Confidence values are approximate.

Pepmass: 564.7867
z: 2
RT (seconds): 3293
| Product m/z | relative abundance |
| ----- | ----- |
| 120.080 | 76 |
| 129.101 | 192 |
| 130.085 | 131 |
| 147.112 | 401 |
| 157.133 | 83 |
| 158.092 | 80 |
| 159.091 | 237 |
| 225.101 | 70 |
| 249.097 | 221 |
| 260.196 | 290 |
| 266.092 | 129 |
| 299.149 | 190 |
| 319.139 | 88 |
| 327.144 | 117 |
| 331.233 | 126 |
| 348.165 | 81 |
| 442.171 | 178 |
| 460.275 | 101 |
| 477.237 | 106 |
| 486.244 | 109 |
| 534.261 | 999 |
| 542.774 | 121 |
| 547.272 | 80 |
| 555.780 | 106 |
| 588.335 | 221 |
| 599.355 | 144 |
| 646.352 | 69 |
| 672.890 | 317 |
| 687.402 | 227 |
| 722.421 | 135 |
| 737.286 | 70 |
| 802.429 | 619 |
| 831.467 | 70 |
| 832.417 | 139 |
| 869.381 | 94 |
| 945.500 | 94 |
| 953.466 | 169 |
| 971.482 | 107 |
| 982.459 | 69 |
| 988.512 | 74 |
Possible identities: {"GT[Dehydrated]WDVQEALK": "90%"}
Modified residues: dehydration on T2; Calculated monoisotopic mass: 1127.5611 Da; Bonds covered: 8 of 9; Precursor neutral mass: 1127.559 Da; Residues the ladder does not order: G1-T2
Peak labels: 147.112 (y1) | 260.196 (y2) | 331.233 (y3) | 460.275 (y4) | 588.335 (y5) | 687.402 (y6) | 802.429 (y7) | 988.512 (y8) | 327.144 (b3) | 442.171 (b4) | 869.381 (b8) | 982.459 (b9) | 129.101 (y1-H2O) | 130.085 (y1-NH3) | 971.482 (y8-NH3) | 486.244 (y8-NH3++) | 299.149 (a3) | 555.780 (parent-H2O++) | 159.091 (Imm-W)

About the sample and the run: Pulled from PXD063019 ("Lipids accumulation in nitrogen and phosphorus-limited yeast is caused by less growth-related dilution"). Species listed for the study: Yarrowia lipolytica and Rhodotorula toruloides. Sample conditions: strain: IFO0880; material: cells; method: label-free data-dependent acquisition, Orbitrap Fusion Lumos. The digestion used trypsin. Tandem mass spectra were obtained by HCD.